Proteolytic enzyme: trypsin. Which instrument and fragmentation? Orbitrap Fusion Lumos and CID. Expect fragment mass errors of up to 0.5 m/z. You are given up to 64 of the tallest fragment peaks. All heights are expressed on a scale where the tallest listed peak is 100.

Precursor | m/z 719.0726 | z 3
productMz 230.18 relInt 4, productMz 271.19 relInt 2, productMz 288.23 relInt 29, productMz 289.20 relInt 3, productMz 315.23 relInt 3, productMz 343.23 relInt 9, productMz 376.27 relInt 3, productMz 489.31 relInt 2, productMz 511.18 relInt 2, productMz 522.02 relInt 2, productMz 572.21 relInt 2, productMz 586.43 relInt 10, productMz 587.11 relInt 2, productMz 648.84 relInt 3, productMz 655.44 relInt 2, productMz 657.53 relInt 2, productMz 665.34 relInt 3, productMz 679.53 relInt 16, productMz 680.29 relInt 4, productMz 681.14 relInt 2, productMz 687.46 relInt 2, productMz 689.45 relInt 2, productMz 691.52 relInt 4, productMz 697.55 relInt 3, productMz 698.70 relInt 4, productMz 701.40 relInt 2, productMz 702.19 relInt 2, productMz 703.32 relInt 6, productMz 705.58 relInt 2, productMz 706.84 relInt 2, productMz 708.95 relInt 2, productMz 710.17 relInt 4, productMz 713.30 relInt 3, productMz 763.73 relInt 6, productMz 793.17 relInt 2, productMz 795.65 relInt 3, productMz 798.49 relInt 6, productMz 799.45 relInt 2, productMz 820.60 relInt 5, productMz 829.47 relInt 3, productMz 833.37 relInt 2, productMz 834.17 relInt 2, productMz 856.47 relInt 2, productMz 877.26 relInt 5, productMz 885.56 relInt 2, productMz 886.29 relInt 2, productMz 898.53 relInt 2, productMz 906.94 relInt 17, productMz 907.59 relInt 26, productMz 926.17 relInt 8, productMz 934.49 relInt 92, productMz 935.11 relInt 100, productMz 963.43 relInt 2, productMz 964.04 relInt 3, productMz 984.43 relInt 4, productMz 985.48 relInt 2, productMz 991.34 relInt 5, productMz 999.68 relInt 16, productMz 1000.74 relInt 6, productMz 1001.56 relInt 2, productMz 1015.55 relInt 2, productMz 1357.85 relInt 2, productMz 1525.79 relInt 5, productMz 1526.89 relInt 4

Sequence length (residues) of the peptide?
Its length is 14 residues.

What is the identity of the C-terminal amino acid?
That is arginine (R).

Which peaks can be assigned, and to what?
y2 at 288.23, a1 at 315.23, b1 at 343.23, b5++ at 522.02, b6++ at 586.43, b7++ at 679.53, y6 at 701.40, y7 at 798.49, y7 iso1 at 799.45, b10++ at 820.60, b11++ at 877.26, y13++ at 906.94, b12++ at 934.49, y8 at 984.43, y8 iso1 at 985.48, b7 at 1357.85, b9 at 1525.79, b9 iso1 at 1526.89

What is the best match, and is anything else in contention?
[+229.1629]-LPMNK[+229.1629]EWPANLDLR (confidence 0.99)

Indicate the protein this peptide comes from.
Carbamoyl-phosphate synthase [ammonia], mitochondrial (Cps1, P07756), residues 827 to 840.

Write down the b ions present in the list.
b1, b5, b6, b7, b9, b10, b11 and b12.

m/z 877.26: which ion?
The identity of the m/z 877.26 peak is b11++: the first 11 residues (LPMNKEWPANL), charge 2+.